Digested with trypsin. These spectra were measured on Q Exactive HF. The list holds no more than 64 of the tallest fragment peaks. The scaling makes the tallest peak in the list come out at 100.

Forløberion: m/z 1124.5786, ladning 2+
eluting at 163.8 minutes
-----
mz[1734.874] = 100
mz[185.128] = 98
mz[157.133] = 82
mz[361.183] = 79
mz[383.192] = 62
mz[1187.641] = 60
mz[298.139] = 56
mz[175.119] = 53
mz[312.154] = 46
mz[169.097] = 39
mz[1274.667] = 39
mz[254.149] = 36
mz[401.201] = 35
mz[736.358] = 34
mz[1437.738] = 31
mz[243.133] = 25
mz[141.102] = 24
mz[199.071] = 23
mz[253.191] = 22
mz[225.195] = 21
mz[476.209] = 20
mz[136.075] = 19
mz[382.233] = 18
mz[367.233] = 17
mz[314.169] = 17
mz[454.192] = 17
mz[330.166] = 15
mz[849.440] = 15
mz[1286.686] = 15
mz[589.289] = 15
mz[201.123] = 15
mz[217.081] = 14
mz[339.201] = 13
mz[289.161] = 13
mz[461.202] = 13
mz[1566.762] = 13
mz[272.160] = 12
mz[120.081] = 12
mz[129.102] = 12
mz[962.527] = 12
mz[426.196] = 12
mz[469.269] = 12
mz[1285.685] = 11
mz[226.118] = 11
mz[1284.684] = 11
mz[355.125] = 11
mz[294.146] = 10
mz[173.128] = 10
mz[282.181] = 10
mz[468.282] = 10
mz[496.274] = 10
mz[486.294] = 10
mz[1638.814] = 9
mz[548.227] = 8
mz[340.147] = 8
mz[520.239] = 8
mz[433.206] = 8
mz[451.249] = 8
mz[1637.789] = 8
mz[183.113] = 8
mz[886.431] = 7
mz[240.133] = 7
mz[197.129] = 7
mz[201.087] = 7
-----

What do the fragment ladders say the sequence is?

With a charge of 2+, the precursor at m/z 1124.5786 amounts to 2247.143 Da as a neutral molecule.

y series, C-terminal residue first, counted from water plus a proton (19.018):
y1 175.119: +156.101 = R
y 361.183: +186.064 = a gap, perhaps W, or A + D, or E + G
y 476.209: +115.026 = D
y 589.289: +113.080 = L/I
y 736.358: +147.069 = F
y 849.440: +113.082 = L/I
y 962.527: +113.087 = L/I
y 1187.641: +225.114 = a gap, perhaps P + Q
y 1274.667: +87.026 = S
y 1437.738: +163.071 = Y
y 1566.762: +129.024 = E
y 1637.789: +71.027 = A
MH+ - last y ion: 610.36 = a gap of unknown composition

b series | from N-terminus | start H+ (1.007):
b2 185.128: +184.121 = a gap, perhaps A + L/I
b3 314.169: +129.041 = E
b4 401.201: +87.032 = S

Given the precursor mass, the b ion at 401.201 and the y ion at 1637.789 break bonds that are 210.17 apart: a gap of unknown composition

These singly charged ions give only part of the sequence: [184.121]ES[210.17]AEYS[225.114]LLFLD[186.064]R. Each L may be isoleucine.

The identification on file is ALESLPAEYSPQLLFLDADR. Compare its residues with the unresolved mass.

AL weighs 184.121, for the gap of 184.121.
LP weighs 210.137, for the gap of 210.17.
PQ weighs 225.111, for the gap of 225.114.
AD weighs 186.064, for the gap of 186.064.
Total: 2247.142 Da calculated, 2247.143 Da from the precursor.

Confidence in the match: near certain, 99%
Fragment annotation: 1734.874 -> y15, 185.128 -> b2, 157.133 -> a2, 361.183 -> y3, 383.192 -> b4-H2O, 1187.641 -> y10, 298.139 -> int PAE, 175.119 -> y1, 312.154 -> int LES-H2O, 169.097 -> int PA, 1274.667 -> y11, 401.201 -> b4, 736.358 -> y6, 1437.738 -> y12, 243.133 -> int LE, 141.102 -> int PA-CO, 199.071 -> int ES-H2O, 476.209 -> y4, 136.075 -> imm. Y, 314.169 -> b3, 330.166 -> int LES, 849.440 -> y7, 589.289 -> y5, 201.123 -> int SL, 217.081 -> int ES, 339.201 -> int PQL, 461.202 -> int PAEY, 1566.762 -> y13, 120.081 -> imm. F, 962.527 -> y8, 226.118 -> int PQ, 173.128 -> int SL-CO, 282.181 -> int LPA, 496.274 -> b5-H2O, 1637.789 -> y14, 183.113 -> int SL-H2O, 201.087 -> int AE